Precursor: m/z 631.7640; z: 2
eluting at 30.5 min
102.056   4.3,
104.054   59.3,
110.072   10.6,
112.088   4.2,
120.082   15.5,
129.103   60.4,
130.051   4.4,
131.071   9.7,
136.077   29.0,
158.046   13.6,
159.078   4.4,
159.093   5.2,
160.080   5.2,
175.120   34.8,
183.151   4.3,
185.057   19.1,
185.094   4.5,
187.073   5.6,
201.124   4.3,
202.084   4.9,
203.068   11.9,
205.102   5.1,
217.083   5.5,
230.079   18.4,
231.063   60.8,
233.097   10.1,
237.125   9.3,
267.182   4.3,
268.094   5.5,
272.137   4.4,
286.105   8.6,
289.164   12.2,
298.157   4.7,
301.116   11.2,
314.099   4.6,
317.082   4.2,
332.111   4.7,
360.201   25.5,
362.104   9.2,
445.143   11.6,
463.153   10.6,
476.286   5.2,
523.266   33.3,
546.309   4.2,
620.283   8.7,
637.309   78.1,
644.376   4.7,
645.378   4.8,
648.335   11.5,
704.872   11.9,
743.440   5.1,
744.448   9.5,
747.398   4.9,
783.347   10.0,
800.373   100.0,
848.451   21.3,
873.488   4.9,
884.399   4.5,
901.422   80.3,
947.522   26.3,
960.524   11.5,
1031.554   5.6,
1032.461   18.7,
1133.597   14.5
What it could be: {"N(deam)DMTYNYANR": "98%"}
Theoretical neutral mass: 1261.5034 Da | Precursor error: +8.0 ppm | Share of listed intensity explained: 61% | Backbone bonds with an ion: 8 of 9 | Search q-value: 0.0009 | Species: Homo sapiens | Order taken from the database: N1-D2
Annotation: 104.054 = M immonium, 112.088 = R-17 immonium, 136.077 = Y immonium, 175.120 = y1, 203.068 = a2, 205.102 = internal MT-28, 231.063 = b2, 233.097 = internal MT, 272.137 = y2-17, 289.164 = y2, 360.201 = y3, 362.104 = b3, 445.143 = b4-18, 463.153 = b4, 523.266 = y4, 620.283 = y5-17, 637.309 = y5, 783.347 = y6-17, 800.373 = y6, 884.399 = y7-17, 901.422 = y7, 1032.461 = y8

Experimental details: Material from Homo sapiens was analysed. Sample details: treatment: BRG1 immunoprecipitation; extract: chromatin-bound proteins (RIME); method: Q Exactive HF, data-dependent MS2, label-free. The sample was digested using trypsin. For these spectra the fragmentation method was HCD.